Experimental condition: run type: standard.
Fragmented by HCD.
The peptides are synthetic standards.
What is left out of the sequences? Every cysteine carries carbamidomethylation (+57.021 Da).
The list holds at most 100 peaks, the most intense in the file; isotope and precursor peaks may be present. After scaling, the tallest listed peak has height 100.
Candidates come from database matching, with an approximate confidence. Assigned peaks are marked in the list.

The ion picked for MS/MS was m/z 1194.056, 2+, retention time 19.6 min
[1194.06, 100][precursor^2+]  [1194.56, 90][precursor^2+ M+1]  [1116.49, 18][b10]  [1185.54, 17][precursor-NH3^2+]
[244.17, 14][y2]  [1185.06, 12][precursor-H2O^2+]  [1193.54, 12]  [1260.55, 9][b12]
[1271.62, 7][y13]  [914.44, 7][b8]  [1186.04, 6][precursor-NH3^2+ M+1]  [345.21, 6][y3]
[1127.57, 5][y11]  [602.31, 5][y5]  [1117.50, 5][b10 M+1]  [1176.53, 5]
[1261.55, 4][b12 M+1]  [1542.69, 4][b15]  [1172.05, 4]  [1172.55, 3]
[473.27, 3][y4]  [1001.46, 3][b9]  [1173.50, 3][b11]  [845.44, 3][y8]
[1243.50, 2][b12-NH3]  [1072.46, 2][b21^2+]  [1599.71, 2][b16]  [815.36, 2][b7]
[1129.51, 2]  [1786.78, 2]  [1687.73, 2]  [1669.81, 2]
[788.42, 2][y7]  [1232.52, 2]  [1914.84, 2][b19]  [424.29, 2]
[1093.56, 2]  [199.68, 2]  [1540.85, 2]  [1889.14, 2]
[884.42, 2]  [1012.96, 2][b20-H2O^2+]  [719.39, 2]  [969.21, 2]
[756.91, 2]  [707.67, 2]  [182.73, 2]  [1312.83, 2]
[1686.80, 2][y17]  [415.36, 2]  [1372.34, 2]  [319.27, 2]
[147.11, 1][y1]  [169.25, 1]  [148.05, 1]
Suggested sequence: ANRTEENVSDGSPNAGSVEQTPK (prob. 99%)
Modified residues: none; Chemical formula: C95H155N31O41; Calculated monoisotopic mass: 2386.0997 Da; Matched intensity: 84%; Order taken from the database: A1-E6, P13-A15, S17-V18